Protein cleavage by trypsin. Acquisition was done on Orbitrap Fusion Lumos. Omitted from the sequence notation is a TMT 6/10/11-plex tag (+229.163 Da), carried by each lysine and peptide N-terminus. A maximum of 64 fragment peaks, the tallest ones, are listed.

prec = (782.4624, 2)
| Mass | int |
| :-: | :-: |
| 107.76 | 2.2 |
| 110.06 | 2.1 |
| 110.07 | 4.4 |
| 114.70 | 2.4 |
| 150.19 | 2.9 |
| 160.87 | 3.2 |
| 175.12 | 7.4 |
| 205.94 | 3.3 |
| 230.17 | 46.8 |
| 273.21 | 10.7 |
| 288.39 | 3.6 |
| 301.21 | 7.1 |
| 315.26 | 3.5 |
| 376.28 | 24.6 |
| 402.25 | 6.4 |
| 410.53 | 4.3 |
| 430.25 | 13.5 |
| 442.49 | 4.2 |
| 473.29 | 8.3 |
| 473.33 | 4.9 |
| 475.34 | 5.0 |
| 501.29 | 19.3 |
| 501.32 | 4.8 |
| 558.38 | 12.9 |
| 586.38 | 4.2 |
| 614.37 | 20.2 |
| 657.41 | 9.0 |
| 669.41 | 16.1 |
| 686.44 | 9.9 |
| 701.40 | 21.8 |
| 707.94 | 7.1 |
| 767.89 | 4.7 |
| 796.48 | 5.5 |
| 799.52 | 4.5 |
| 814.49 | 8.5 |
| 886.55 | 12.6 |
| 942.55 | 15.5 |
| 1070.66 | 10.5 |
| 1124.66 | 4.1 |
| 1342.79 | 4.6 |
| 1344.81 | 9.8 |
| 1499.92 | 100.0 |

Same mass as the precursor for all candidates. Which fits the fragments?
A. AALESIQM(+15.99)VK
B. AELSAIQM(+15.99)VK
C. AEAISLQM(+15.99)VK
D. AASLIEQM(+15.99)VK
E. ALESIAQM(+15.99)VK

The answer is C. b and y ions with a match: 7 for A, 7 for B, 9 for C, 5 for D and 5 for E.

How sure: 99%
Peaks accounted for: cleaved tag (230.17), a1 (273.21), b1 (301.21), y1 (376.28), a2 (402.25), b2 (430.25), a3 (473.29), y2 (475.34), b3 (501.29), y3-CH4SO (558.38), a4 (586.38), b4 (614.37), y4-CH4SO (686.44), b5 (701.40), b6-H2O (796.48), y5-CH4SO (799.52), b6 (814.49), y6-CH4SO (886.55), b7 (942.55), b9-CH4SO (1124.66)